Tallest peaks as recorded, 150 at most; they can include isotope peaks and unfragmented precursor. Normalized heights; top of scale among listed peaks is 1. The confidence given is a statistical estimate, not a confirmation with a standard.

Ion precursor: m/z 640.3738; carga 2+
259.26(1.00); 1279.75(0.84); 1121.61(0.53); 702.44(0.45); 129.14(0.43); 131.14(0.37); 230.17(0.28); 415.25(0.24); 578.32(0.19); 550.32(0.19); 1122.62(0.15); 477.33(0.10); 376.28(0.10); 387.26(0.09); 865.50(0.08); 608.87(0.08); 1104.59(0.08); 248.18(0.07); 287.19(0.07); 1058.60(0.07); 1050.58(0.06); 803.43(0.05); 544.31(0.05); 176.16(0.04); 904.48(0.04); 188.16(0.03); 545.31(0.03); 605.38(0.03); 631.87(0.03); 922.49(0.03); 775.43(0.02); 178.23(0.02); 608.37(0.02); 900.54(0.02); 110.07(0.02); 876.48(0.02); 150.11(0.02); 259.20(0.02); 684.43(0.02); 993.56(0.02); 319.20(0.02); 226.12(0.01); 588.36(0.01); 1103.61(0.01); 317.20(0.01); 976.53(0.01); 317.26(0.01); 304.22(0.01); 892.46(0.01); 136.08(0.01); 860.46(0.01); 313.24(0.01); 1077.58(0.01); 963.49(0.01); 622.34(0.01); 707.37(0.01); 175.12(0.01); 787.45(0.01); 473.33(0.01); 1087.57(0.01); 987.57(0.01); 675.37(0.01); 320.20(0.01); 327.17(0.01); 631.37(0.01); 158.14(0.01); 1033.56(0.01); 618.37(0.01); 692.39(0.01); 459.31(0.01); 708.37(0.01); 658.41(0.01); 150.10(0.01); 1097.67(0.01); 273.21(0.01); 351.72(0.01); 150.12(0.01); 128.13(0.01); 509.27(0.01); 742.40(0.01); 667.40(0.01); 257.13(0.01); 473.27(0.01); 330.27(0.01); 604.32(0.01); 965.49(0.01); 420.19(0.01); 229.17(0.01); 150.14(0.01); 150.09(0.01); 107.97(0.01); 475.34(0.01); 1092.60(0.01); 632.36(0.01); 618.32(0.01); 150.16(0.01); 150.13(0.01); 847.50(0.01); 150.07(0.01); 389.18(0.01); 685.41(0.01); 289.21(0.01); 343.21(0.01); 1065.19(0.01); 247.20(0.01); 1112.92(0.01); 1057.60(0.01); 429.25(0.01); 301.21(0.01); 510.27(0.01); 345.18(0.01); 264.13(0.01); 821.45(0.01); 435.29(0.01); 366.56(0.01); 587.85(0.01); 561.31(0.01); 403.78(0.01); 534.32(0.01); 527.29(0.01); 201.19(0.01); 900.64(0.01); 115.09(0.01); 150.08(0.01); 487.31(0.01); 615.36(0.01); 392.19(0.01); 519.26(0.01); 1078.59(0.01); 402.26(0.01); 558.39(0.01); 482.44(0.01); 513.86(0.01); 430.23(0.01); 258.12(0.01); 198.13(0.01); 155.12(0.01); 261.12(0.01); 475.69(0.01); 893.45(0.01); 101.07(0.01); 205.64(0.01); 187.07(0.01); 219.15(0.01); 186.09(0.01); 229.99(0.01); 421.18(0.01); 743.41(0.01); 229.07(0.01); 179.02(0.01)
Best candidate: [+229.1629]-GQYPQTK[+229.1629]
Confidence: 99%
Other contenders: none close
Modified residues: a TMT 6/10/11-plex tag on the N-terminus and a TMT 6/10/11-plex tag on K7 | Theoretical neutral mass: 1278.7338 Da | Matched intensity: 56% | Backbone bonds with an ion: 6 of 6 | Source protein: N-acetyl-gamma-glutamyl-phosphate reductase (argC, P23715) | Position in protein: 278-284 | Taxon: Bacillus subtilis | Measured neutral mass: 1278.733 Da | Residues whose order the peaks leave open: none
Matched peaks:
101.07 Imm-Q
128.13 reporter ion
129.14 reporter ion
131.14 reporter ion
136.08 Imm-Y
230.17 tag ion
259.20 a1
287.19 b1
327.17 int(PQT)
343.21 y4-NH3++
351.72 y4++
376.28 y1
387.26 a2
389.18 int(QYP)
415.25 b2
459.31 y2-H2O
477.33 y2
550.32 a3
578.32 b3
588.36 y3-NH3
605.38 y3
631.37 precursor-H2O++
631.87 precursor-NH3++
675.37 b4
684.43 y4-H2O
685.41 y4-NH3
702.44 y4
775.43 a5
803.43 b5
847.50 y5-H2O
865.50 y5
876.48 a6
904.48 b6
976.53 y6-NH3
993.56 y6
1279.75 precursor

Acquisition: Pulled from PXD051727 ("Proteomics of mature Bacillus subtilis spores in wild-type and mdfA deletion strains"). organism=Bacillus subtilis PY79. Conditions of this sample: strain: PY79; material: mature spores; extract: high pH reversed-phase peptide fraction; fraction: 4. The digest was prepared with trypsin. Tandem mass spectra were obtained on Orbitrap Fusion.